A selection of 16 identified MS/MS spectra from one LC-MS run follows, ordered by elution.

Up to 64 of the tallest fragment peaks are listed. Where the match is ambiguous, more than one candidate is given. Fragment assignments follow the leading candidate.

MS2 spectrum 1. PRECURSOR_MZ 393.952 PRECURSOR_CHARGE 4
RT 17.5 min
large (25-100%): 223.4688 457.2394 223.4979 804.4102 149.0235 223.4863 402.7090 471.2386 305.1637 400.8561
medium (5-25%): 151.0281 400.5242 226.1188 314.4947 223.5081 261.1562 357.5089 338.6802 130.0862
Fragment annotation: y1-NH3 130.09, y2 261.16, b9 3+ 314.49, b6 2+ 338.68, b10 3+ 357.51, b11 3+ 400.52, b11 3+ isotope 400.86, b8 2+ 402.71, b9 2+ 471.24, b8 804.41
Top candidate: HVRPEGAGHEEINK [0.90]
Monoisotopic mass: 1571.7805 Da; Bond coverage: 6 of 13

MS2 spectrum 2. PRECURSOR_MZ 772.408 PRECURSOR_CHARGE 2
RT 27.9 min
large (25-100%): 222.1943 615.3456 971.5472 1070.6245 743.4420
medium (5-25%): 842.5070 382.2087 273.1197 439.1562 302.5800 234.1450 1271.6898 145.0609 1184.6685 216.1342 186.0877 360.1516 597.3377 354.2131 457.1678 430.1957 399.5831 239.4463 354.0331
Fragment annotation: b2 145.06, GQ internal 186.09, y2-H2O 216.13, y2 234.15, b3 273.12, KPQ internal 354.21, b4 360.15, PQGV internal 382.21, SNVE internal 430.20, b5-NH3 457.17, y6-H2O 597.34, y6 615.35, y7 743.44, y8 842.51, y9 971.55, y10 1070.62, y11 1184.67, y12 1271.69
Top candidate: SGQSNVEVKPQGVSK [0.99]
Monoisotopic mass: 1542.8002 Da; Bond coverage: 9 of 14

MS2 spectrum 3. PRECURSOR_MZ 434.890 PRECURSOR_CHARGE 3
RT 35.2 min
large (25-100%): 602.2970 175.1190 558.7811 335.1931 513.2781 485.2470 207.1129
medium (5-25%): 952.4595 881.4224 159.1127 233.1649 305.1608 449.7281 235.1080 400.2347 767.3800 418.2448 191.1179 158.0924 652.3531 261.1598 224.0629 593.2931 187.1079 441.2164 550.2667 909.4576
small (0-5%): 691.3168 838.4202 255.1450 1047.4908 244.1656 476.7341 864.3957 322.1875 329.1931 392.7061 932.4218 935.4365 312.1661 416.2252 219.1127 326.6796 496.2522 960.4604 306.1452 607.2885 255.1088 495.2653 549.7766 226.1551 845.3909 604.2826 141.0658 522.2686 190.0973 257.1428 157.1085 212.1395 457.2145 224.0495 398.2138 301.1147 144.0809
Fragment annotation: y1-H2O 157.11, y1-NH3 158.09, a2 159.11, y1 175.12, b2 187.11, FA-CO internal 191.12, SF-CO internal 207.11, FA internal 219.11, SF internal 235.11, y2-NH3 255.15, y5 2+ 257.14, AND internal 301.11, SFA internal 306.15, y3-NH3 312.17, y6-NH3 2+ 326.68, y3 329.19, y6 2+ 335.19, y7 2+ 392.71, y4-H2O 398.21, y4 416.23, y8-NH3 2+ 441.22, y8 2+ 449.73, ANDR internal 457.21, y9-NH3 2+ 476.73, y9 2+ 485.25, y5-H2O 495.27, y5-NH3 496.25, y5 513.28, y10-H2O 2+ 549.78, y10-NH3 2+ 550.27, y10 2+ 558.78, y11-H2O 2+ 593.29, y11 2+ 602.30, y6-NH3 652.35, y7-NH3 767.38, y8-NH3 881.42, y9-NH3 952.46
Top candidate: VSFANDRPSGPR [0.99]
Monoisotopic mass: 1301.6476 Da; Bond coverage: 10 of 11

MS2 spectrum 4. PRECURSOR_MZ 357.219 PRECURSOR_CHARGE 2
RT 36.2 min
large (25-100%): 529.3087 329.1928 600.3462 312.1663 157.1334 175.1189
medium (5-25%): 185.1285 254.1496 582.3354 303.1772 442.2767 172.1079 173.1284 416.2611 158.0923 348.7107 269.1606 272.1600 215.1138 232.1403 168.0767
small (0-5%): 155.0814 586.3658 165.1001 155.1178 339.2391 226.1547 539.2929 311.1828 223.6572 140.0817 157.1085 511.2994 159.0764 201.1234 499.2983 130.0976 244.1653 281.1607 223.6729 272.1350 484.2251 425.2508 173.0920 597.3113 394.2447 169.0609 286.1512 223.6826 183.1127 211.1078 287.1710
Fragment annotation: PG internal 155.08, y1-H2O 157.11, a2 157.13, y1-NH3 158.09, AS internal 159.08, SI-CO internal 173.13, y1 175.12, SI-H2O internal 183.11, b2 185.13, SI internal 201.12, y2-NH3 215.11, y2 232.14, a3 244.17, b3-H2O 254.15, b3 272.16, y3-H2O 311.18, y3-NH3 312.17, y3 329.19, y4-NH3 425.25, y4 442.28, y5-H2O 511.30, y5 529.31, y6-H2O 582.34, y6 600.35
Top candidate: LASIPGR [0.99]
Monoisotopic mass: 712.4232 Da; Bond coverage: 6 of 6

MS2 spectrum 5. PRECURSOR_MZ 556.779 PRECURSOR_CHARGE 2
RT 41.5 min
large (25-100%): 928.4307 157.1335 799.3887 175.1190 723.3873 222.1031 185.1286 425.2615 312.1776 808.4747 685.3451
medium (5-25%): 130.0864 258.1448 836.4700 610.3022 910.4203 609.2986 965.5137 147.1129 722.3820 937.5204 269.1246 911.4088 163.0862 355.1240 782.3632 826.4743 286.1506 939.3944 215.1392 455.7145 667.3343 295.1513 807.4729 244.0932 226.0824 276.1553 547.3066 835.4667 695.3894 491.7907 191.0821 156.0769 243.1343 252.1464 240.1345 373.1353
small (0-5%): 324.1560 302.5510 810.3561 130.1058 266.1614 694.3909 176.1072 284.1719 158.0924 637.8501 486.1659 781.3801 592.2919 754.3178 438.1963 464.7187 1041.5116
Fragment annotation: a2 157.13, y1-NH3 158.09, y1 175.12, b2 185.13, LE-CO internal 215.14, EN-H2O internal 226.08, LE internal 243.13, EN internal 244.09, y2-NH3 295.15, y2 312.18, ENE-H2O internal 355.12, ENE internal 373.14, y3 425.26, y7-H2O 2+ 455.71, y7 2+ 464.72, y5-H2O 667.33, y5 685.35, y6-H2O 781.38, y6-NH3 782.36, y6 799.39, y7-H2O 910.42, y7-NH3 911.41, y7 928.43, y8 1041.51
Top candidate: ALENEMLHR [0.99]
Monoisotopic mass: 1111.5444 Da; Bond coverage: 7 of 8

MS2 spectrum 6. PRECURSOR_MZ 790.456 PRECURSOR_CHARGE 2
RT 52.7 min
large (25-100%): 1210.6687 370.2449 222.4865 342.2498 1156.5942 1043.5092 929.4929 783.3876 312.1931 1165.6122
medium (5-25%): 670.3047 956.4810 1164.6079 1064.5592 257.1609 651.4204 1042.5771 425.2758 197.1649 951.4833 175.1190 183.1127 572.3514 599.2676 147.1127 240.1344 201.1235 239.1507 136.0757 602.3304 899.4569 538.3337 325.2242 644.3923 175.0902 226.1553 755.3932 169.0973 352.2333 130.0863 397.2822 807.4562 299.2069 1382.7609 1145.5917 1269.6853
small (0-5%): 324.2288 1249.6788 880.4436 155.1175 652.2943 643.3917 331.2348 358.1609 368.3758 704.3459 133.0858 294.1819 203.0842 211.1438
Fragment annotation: y1-NH3 130.09, y1 147.11, b2-NH3 169.10, b3-H2O 239.15, b3-NH3 240.13, b3 257.16, y3 331.23, a4 342.25, b4-H2O 352.23, b4 370.24, b6 538.33, PKEED internal 599.27, b7 651.42, PKEEDA internal 670.30, y6 704.35, y8 929.49, y9 1042.58, y11 1210.67, b12 1249.68
Top candidate: KGAIPALPKEEDALK [0.99]
Monoisotopic mass: 1578.8981 Da; Bond coverage: 7 of 14

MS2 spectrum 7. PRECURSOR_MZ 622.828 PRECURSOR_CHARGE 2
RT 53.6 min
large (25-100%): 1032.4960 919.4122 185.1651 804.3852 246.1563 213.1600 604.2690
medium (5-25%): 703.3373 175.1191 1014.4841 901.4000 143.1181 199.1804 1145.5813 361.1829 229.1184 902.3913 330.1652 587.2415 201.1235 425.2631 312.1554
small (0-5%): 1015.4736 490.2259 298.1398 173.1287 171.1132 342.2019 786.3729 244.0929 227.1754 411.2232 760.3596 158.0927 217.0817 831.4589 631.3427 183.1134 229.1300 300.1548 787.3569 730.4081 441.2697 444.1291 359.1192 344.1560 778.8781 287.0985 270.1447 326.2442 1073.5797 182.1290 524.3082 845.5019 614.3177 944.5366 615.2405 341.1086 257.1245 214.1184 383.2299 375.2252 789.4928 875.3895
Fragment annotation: y1-NH3 158.09, TV-CO internal 173.13, y1 175.12, TV-H2O internal 183.11, a2 185.17, LL-CO internal 199.18, TV internal 201.12, b2 213.16, VN internal 214.12, DT internal 217.08, LL internal 227.18, LD internal 229.12, y2-NH3 229.13, NE internal 244.09, y2 246.16, LDT-H2O internal 312.16, b3 326.24, LDT internal 330.17, NED-H2O internal 341.11, LLD internal 342.20, y3-NH3 344.16, NED internal 359.12, y3 361.18, b4 441.27, y4 490.23, b5-H2O 524.31, y5-NH3 587.24, y5 604.27, precursor-NH3 2+ 614.32, y6 703.34, y7-H2O 786.37, y7-NH3 787.36, y7 804.39, y8-H2O 901.40, y8-NH3 902.39, y8 919.41, y9-H2O 1014.48, y9-NH3 1015.47, y9 1032.50, y10 1145.58
Top candidate: VLLDTVNEDAR [0.99]
Monoisotopic mass: 1243.6408 Da; Bond coverage: 10 of 10
Further peaks fit a co-eluting peptide: AVELTVQQVEK, charge 2, m/z 622.35; its peaks: b2 171.11, b3 300.15, y3 375.23, y5 631.34, y6 730.41, y7 831.46, y8 944.54, y9 1073.58

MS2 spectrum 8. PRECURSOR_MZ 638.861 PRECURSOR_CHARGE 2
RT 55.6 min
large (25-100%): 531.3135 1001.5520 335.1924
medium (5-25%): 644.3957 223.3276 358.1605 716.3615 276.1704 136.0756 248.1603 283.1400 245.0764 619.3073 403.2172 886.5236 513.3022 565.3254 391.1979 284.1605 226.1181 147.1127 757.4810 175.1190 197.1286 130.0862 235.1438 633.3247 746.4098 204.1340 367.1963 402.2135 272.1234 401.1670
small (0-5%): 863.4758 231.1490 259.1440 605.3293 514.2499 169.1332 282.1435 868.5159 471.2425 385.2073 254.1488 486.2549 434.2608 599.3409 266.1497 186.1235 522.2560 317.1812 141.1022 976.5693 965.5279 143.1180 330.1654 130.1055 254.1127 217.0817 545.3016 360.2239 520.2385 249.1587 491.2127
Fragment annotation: y1-NH3 130.09, y1 147.11, PV-CO internal 169.13, PV internal 197.13, DE-CO internal 217.08, DE internal 245.08, y2 248.16, b2-NH3 259.14, PVS-H2O internal 266.15, b2 276.17, PVS internal 284.16, y3-H2O 317.18, y3 335.19, DEI internal 358.16, PVST internal 385.21, b3 391.20, y4 434.26, DEII internal 471.24, KDEI internal 486.25, y5-H2O 513.30, b4 520.24, y5 531.31, y10 2+ 565.33, a5 605.33, b5 633.32, y6 644.40, b6 746.41, y7 757.48, y8-H2O 868.52, y8 886.52, y9 1001.55
Top candidate: FKDEIIPVSTK [0.99]
Monoisotopic mass: 1275.7075 Da; Bond coverage: 10 of 10

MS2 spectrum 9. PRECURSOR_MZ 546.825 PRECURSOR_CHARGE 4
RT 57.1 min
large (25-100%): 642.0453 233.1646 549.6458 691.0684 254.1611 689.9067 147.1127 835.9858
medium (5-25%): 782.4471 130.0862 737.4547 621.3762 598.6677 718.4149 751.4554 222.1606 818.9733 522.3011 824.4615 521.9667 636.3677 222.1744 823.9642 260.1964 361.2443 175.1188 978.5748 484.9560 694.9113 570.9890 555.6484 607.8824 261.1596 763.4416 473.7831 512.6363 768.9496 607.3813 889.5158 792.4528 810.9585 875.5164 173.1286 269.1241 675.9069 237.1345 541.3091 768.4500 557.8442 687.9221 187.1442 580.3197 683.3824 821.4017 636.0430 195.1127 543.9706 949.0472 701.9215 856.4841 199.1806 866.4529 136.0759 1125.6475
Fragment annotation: y1-NH3 130.09, y1 147.11, a2 233.16, y2 260.20, b2 261.16, y3 361.24, PRPTAG internal 580.32, y18 3+ 642.05, y6 683.38, y19 3+ 691.07, b13 2+ 701.92, b14 2+ 751.46, y7 782.45, y16 2+ 835.99, y9 978.57
Top candidate: IFPRPTAGPLRPVVHGQTLK [0.90]
Monoisotopic mass: 2183.2691 Da; Bond coverage: 9 of 19

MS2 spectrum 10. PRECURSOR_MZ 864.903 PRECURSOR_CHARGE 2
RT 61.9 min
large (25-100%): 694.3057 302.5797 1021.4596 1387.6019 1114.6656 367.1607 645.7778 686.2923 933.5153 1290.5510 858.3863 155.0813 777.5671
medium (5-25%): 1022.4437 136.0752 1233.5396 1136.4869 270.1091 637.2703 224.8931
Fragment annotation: immonium Y 136.08, PG internal 155.08, GPD internal 270.11, PGPD internal 367.16, y11-NH3 2+ 637.27, y11 2+ 645.78, y12 2+ 694.31, y7 858.39, y8 1021.46, y9 1136.49, y10 1233.54, y11 1290.55, y12 1387.60
Top candidate: LDIPGPDYMQSNHNK [0.90]
Monoisotopic mass: 1727.7937 Da; Bond coverage: 6 of 14

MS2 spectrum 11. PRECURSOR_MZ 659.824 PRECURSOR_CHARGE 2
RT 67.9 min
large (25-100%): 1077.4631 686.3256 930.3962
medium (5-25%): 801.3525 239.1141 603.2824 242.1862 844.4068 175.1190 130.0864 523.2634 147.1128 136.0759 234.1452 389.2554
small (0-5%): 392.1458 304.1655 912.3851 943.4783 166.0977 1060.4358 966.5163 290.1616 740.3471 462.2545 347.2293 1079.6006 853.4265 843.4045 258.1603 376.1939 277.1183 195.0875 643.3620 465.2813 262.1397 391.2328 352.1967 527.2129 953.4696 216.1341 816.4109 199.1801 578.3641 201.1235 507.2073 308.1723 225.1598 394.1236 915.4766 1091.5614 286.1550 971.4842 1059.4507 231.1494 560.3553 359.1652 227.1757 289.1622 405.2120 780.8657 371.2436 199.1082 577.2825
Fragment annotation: immonium Y 136.08, y1 175.12, b2-NH3 225.16, b2 242.19, FE internal 277.12, y2 289.16, y3-NH3 359.17, b3-H2O 371.24, y3 376.19, b3 389.26, FED internal 392.15, KFE internal 405.21, y4 523.26, y9 2+ 603.28, y5 686.33, y6 801.35, y7-H2O 912.39, y7 930.40, y8-H2O 1059.45, y8-NH3 1060.44, y8 1077.46
Top candidate: LKFEDYFSNR [0.99]
Monoisotopic mass: 1317.6354 Da; Bond coverage: 9 of 9

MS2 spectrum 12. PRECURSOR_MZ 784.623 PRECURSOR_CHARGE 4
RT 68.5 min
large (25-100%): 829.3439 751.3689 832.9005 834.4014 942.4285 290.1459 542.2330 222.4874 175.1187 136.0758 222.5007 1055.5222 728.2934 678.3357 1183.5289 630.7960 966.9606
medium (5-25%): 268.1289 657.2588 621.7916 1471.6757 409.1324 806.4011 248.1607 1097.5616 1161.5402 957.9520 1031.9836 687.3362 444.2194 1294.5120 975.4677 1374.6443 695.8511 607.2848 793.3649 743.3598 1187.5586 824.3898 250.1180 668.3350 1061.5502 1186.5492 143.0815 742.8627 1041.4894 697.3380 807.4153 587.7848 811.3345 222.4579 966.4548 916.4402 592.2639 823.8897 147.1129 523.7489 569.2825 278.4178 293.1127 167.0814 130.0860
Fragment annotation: immonium Y 136.08, y1 175.12, y2 290.15, y4 542.23, b4 569.28, b10-H2O 2+ 621.79, b10 2+ 630.80, y5 657.26, PNQSIQ internal 668.34, b11-H2O 2+ 678.34, b11 2+ 687.34, b5 697.34, y6 728.29, b12 2+ 751.37, a6 806.40, y7-H2O 811.33, b13-H2O 2+ 823.89, b13-NH3 2+ 824.39, y7 829.34, b13 2+ 832.90, b6 834.40, y8 942.43, b16-H2O 2+ 966.45, b16-NH3 2+ 966.96, b16 2+ 975.47, b17-H2O 2+ 1031.98, y10 1186.55, y10 isotope 1187.56, y12 1374.64, y13 1471.68
Top candidate: RPWEQHPNQSIQYPSTMLLTADHDDR [0.99]
Monoisotopic mass: 3134.4628 Da; Bond coverage: 16 of 25

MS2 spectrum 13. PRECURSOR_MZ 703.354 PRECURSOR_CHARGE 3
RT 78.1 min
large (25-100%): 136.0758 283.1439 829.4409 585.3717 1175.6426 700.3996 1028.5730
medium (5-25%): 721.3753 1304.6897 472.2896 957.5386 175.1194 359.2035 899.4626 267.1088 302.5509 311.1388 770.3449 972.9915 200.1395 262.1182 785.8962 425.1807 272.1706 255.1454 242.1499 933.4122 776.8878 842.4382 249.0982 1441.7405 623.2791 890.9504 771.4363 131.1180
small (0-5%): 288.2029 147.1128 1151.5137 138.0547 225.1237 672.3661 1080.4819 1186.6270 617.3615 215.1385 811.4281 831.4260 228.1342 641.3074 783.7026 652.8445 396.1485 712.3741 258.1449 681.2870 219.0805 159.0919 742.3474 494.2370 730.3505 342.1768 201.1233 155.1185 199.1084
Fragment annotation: immonium Y 136.08, y1 175.12, AK internal 200.14, IS internal 201.12, y4-NH3 2+ 228.13, EH-H2O internal 249.10, y2-NH3 255.15, KE internal 258.14, FN internal 262.12, EH internal 267.11, y2 272.17, a2 283.14, b2 311.14, y3-NH3 342.18, y3 359.20, EHE internal 396.15, b3 425.18, y4 472.29, NLEH internal 494.24, y5 585.37, y11 2+ 652.84, y6 700.40, y12-H2O 2+ 712.37, y12 2+ 721.38, y13-H2O 2+ 776.89, y13 2+ 785.90, y7-H2O 811.43, y7 829.44, y14 2+ 842.44, y15-NH3 2+ 890.95, y15 2+ 899.46, b7 933.41, y8 957.54, y16 2+ 972.99, y9 1028.57, b8 1080.48, b9 1151.51, y10 1175.64, y11 1304.69, y12 1441.74
Top candidate: YFNLEHEFAKEDIISPR [0.99]
Monoisotopic mass: 2107.0375 Da; Bond coverage: 16 of 16

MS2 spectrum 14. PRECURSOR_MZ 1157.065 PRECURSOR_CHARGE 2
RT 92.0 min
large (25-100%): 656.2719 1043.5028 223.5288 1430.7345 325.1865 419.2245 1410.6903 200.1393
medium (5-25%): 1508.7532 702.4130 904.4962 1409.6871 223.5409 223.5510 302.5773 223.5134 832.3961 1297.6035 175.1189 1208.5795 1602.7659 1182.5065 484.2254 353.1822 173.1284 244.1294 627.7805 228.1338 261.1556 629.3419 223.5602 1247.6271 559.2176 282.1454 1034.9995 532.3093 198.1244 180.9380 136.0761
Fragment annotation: a2 200.14, b2 228.13, y2-NH3 244.13, y2 261.16, PPS internal 282.15, b3 325.19, PPSA internal 353.18, y4 419.22, PPSAM internal 484.23, y5 532.31, PSAMGD internal 559.22, y7 702.41, y9 904.50, y21 2+ 1043.50, y14 1430.73, y16 1602.77
Top candidate: NLPPSAMGDPSNLDAMGLLSANK [0.90]
Monoisotopic mass: 2312.1141 Da; Bond coverage: 9 of 22

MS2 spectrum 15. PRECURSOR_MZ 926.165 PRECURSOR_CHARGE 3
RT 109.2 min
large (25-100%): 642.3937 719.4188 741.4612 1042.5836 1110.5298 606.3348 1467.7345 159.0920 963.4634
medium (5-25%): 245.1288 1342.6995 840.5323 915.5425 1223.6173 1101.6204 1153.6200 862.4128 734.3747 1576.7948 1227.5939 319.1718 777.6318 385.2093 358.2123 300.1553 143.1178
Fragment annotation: immonium W 159.09, y3 319.17, b5 606.33, y6 642.39, b6 719.42, y7 741.46, y8 840.53, b8 915.54, y10 1042.58, b9 1101.62, y11-NH3 1153.62, y13 1342.70, y15 1576.79
Top candidate: IIQNHIPVWVFSGDQDSVVPLLGSR [0.90]
Monoisotopic mass: 2775.4708 Da; Bond coverage: 11 of 24
Further peaks fit a co-eluting peptide: VGIDPFLFTSDAAEELK, charge 2, m/z 926.47; its peaks: b4 385.21, y8 862.41, y9 963.46, y10 1110.53, y11 1223.62, y13 1467.73

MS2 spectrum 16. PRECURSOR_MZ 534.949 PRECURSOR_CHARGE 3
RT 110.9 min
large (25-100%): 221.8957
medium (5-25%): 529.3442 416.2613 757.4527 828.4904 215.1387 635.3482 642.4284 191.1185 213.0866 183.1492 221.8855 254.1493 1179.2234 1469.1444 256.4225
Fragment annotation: a2 191.12, y3 416.26, y4 529.34, y5 642.43, y6 757.45, y7 828.49
Top candidate: AFNPDMVADLIQLR [0.90]
Monoisotopic mass: 1601.8236 Da; Bond coverage: 5 of 13

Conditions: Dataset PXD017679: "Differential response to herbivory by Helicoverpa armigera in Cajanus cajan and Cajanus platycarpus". Sample: Cajanus cajan. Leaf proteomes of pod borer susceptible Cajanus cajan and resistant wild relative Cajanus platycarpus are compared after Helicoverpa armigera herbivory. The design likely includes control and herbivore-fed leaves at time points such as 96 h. Experimental condition: material: leaf. The digestion used trypsin. The spectra were recorded on Q Exactive HF.